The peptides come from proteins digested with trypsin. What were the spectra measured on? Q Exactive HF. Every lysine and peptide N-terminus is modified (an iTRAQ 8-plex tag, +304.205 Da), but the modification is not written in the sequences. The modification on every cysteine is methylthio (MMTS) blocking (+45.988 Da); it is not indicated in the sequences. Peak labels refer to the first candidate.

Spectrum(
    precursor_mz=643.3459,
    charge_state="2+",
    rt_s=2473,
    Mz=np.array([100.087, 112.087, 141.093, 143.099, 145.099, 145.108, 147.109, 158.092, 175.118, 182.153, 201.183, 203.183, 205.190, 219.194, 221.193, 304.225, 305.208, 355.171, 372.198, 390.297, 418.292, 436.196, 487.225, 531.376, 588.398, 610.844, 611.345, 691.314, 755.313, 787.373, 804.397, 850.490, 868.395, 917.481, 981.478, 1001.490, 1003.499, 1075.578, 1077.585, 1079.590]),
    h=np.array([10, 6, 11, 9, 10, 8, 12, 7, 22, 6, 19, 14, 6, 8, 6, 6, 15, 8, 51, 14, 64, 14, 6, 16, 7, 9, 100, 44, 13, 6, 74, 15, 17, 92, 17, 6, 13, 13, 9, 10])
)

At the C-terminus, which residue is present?
Arginine (R)

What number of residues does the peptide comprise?
8 amino acid residues.

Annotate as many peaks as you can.
175.12 = y1 +R; 436.20 = y3 +NM[+15.9949]; 755.31 = y6 +GFD; 868.40 = y7 +I; 418.29 = b1 +I; 531.38 = b2 +I; 588.40 = b3 +G; 850.49 = b5 +FD; 158.09 = y1-NH3; 372.20 = y3-CH4SO; 487.23 = y4-CH4SO; 691.31 = y6-CH4SO; 804.40 = y7-CH4SO; 390.30 = a1; 611.35 = parent-CH4SO^2; 112.09 = immonium R-NH3

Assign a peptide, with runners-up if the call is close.
IIGFDNM[+15.9949]R
Probability correct: 0.99

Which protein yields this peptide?
Ribulose bisphosphate carboxylase small subunit, chloroplastic 3 (RBCS3, P07398), residues 85 to 92; it is shared, with other genes numbering 3.

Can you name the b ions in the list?
b1, b2, b3 and b5.